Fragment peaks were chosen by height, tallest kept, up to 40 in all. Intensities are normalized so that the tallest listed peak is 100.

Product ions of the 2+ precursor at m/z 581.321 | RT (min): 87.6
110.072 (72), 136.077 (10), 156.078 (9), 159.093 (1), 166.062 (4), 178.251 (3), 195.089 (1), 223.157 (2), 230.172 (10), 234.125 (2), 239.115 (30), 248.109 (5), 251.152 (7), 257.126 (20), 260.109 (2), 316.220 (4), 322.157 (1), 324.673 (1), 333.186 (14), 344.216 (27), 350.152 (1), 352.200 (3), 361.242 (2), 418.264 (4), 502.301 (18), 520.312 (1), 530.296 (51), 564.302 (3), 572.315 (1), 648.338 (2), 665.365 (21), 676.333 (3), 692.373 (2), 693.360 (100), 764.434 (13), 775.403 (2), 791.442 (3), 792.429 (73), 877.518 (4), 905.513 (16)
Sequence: (tmt)-NWYVIHT 95%
Modifications: a TMT 6/10/11-plex tag on the N-terminus; Formula: C53[13C]4H81N12[15N]O13; Intensity explained: 90%; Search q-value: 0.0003; Residues the ladder does not order: H6-T7
Ions assigned:
  693.360 b(3)
  792.429 b(4)
  110.072 immonium H
  530.296 b(2)
  239.115 y(2)-H2O
  344.216 b(1)
  665.365 a(3)
  257.126 y(2)
  502.301 a(2)
  905.513 b(5)
  764.434 a(4)
  230.172 cleaved tag
  136.077 immonium Y
  251.152 internal-IH
  877.518 a(5)
  316.220 a(1)
  352.200 y(3)-H2O
  676.333 b(3)-NH3
  775.403 b(4)-NH3
  223.157 internal-IH-CO
  350.152 internal-WY
  572.315 precursor-H2O^2
  322.157 internal-WY-CO
  159.093 immonium W

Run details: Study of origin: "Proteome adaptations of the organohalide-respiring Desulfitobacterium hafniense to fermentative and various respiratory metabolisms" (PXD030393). The sample is from Desulfitobacterium hafniense DCB-2. Protein cleavage by trypsin. Mass spectrometer Orbitrap Fusion Lumos, fragmentation HCD.